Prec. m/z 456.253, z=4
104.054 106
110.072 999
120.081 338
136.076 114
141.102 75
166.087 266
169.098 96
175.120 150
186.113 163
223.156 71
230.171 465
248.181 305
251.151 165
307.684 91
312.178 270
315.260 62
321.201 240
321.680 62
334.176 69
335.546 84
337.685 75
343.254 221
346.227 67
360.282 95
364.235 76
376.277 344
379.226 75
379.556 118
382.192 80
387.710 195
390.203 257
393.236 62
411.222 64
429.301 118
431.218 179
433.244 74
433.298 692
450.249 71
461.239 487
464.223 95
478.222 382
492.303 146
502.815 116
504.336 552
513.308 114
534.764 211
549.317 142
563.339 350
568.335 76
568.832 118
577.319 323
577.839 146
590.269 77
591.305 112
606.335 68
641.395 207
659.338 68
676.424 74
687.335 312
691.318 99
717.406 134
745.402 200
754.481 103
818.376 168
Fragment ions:
* 376.277 = y1 +K[TMT6plex]
* 433.298 = y2 +G
* 504.336 = y3 +A
* 641.395 = y4 +H
* 321.201 = y4^2
* 754.481 = y5 +I
* 502.815 = y7^2 +HL
* 335.546 = y7^3
* 568.335 = y8^2 +M
* 379.226 = y8^3
* 390.203 = b1 +[TMT6plex]-C[Carbamidomethyl]
* 461.239 = b2 +A
* 687.335 = b4 +PE
* 818.376 = b5 +M
* 478.222 = b6^2 +H
* 534.764 = b7^2 +L
* 591.305 = b8^2 +I
* 433.244 = a2
* 659.338 = a4
* 141.102 = int(AP-CO)
* 169.098 = int(AP)
* 223.156 = int(HL-CO)
* 251.151 = int(HL)
* 364.235 = int(HLI)
* 382.192 = int(MHL)
* 104.054 = imm M
* 110.072 = imm H
* 230.171 = whole tag
ID: [TMT6plex]-C[Carbamidomethyl]APEMHLIHAGK[TMT6plex] (confidence 0.99)
Formula: C74[13C]8H134N20[15N]2O20S2 | Monoisotopic mass: 1820.9795 Da | Share of listed intensity explained: 56% | Cleavages seen: 10 of 11 | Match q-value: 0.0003 | Organism: Mus musculus | Residues whose order the peaks leave open: P3-E4

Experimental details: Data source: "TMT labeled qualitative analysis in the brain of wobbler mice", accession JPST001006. The biological material was derived from Mus musculus. Experimental condition: material: brain; tmt mix: wobbler and wild type; fraction: 12. Proteins were subjected to digestion with trypsin. Run on Q Exactive.